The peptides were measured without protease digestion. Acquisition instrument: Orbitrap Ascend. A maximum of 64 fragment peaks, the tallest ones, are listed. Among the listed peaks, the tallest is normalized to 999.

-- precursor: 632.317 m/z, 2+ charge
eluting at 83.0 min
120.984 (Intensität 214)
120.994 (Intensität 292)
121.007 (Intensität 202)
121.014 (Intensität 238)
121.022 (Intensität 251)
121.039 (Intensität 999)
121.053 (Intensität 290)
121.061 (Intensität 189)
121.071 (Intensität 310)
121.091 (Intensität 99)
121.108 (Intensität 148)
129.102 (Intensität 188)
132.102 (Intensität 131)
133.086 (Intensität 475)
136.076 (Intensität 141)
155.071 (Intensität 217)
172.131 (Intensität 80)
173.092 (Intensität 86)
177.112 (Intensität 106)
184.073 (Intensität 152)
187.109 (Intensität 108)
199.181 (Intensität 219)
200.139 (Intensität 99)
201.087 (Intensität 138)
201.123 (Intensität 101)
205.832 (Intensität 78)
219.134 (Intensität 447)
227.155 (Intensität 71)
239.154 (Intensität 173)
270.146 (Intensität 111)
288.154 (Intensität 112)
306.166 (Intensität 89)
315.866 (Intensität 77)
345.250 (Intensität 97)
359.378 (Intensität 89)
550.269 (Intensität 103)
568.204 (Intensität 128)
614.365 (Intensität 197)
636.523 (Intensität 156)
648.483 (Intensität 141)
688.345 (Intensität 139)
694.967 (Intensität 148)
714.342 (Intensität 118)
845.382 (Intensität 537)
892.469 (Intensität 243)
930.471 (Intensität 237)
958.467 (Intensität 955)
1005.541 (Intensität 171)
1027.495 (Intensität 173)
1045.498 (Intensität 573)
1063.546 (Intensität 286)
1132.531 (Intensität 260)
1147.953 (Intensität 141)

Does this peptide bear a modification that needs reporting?
None.

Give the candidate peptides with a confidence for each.
AEIDREMISSL, high

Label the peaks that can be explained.
- y1+, 132.102
- a2+, 173.092
- b2+, 201.087
- y2-H2O+, 201.123
- y2+, 219.134
- y3-H2O+, 288.154
- y3+, 306.166
- b6+, 714.342
- b7+, 845.382
- a8+, 930.471
- b8+, 958.467
- b9-H2O+, 1027.495
- b9+, 1045.498
- y9+, 1063.546
- b10+, 1132.531